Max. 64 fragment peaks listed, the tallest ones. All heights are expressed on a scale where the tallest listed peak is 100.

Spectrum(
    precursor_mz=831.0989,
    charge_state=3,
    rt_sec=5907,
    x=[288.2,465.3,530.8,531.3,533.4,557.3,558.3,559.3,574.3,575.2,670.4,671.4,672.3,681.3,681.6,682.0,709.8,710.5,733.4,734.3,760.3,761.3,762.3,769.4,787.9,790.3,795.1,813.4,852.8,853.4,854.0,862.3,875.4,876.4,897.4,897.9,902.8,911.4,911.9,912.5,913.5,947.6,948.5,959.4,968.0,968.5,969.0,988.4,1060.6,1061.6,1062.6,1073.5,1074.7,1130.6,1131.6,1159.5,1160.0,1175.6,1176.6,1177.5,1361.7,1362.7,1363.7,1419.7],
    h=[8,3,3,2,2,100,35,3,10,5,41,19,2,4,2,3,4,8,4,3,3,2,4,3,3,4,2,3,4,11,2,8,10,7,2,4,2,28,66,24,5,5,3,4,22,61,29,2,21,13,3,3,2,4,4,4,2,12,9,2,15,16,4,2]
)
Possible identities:
1) [TMTpro]-EVAETLIDWGC[Carbamidomethyl]SGVLPGDIR	high
Modifications: a TMTpro tag on the N-terminus and carbamidomethylation on C11
Chemical formula: C103[13C]7H176N26[15N]2O35S
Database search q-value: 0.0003
From protein: ANTAR domain-containing protein (KY5_0132c, A0A291Q0F2)
Location: 78-97
Taxon: Streptomyces formicae
Neutral mass: 2490.275 Da
Order not shown by the fragments: E1-V2, A3-E4, T5-L6, C11-G13, P16-D18, I19-R20
What each peak is: 557.3: y5 | 911.9: b14++ | 968.5: b15++ | 670.4: y6 | 558.3: y5 M+1 | 1060.6: b7 | 671.4: y6 M+1 | 1362.7: b9 M+1 | 1361.7: b9 | 1061.6: b7 M+1 | 1175.6: b8 | 853.4: b13-H2O++ or b13-NH3++ | 1176.6: b8 M+1 | 288.2: y2 | 947.6: b6 | 1130.6: y11 | 709.8: b10++ | 733.4: b4 | 948.5: b6 M+1 | 769.4: y7 | 1073.5: y10 | 533.4: b2

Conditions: Sample organism: Streptomyces formicae. Experimental condition: material: whole-cell biomass; medium: SFM agar; time: 5 days growth. Protein cleavage by trypsin. The instrument in this experiment was Orbitrap Eclipse; ions were fragmented by CID. Fragment tolerance: 0.5 m/z.